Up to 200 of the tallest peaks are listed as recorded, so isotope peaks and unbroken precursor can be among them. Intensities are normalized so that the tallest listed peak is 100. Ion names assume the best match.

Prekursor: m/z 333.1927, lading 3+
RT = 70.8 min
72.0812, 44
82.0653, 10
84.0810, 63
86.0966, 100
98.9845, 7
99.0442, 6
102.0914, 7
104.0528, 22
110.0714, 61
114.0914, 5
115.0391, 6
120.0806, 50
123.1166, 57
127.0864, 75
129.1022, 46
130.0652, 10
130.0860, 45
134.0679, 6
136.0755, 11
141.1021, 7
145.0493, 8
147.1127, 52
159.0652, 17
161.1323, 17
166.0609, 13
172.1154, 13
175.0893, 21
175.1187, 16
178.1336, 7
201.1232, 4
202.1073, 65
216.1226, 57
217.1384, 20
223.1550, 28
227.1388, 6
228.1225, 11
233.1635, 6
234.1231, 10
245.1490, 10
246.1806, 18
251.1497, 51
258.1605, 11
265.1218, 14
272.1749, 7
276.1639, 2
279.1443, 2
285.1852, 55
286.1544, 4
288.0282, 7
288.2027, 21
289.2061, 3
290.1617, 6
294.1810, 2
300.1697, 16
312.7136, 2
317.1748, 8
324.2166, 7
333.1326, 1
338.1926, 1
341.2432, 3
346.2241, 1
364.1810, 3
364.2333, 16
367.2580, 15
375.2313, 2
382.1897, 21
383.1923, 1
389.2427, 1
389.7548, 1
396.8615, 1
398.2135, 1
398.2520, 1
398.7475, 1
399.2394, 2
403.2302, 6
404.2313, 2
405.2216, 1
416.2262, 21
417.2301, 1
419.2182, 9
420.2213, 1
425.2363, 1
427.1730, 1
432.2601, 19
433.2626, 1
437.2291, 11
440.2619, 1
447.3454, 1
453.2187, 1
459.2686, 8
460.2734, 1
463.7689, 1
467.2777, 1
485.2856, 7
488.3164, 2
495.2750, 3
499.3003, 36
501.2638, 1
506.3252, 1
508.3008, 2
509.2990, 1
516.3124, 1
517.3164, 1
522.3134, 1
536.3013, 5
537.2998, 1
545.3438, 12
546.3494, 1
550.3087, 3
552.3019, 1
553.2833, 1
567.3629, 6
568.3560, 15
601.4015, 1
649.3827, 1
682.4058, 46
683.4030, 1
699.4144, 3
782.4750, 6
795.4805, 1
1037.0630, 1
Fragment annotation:
147.1127 y1+ +K
246.1806 y2+ +V
432.2601 y3+ +W
545.3438 y4+ +I
682.4058 y5+ +H
795.4805 y6+ +L
463.7689 y7++ +M
129.1022 y1-H2O+
130.0860 y1-NH3+
175.0893 a2+
364.2333 internal LHI
382.1897 internal MLH
399.2394 internal IWV
437.2291 internal HIW
495.2750 internal MLHI
536.3013 internal HIWV
72.0812 Imm-V
84.0810 Imm-K-NH3
86.0966 Imm-L/I
104.0528 Imm-M
110.0714 Imm-H
383.1923 internal MLH 13C
433.2626 y3+ 13C
537.2998 internal HIWV 13C
546.3494 y4+ 13C
683.4030 y5+ 13C
Candidates, best first:
1) AMLHIWVK | 0.99
Modified residues: none | Calculated monoisotopic mass: 996.5579 Da | Precursor mass error: -1.6 ppm | Intensity explained: 39% | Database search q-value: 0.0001 | Protein match: EF-hand domain-containing protein (A0A5K4FCA5) | Position in protein: 254-261 | Organism: Schistosoma mansoni | Precursor neutral mass: 996.556 Da

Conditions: Derived from Schistosoma mansoni. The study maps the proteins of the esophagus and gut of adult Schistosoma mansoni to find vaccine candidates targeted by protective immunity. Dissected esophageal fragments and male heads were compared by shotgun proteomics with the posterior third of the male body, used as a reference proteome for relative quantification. Sample conditions: material: male head; time: adult, 45 days after mouse infection; sex: male. Protease: trypsin.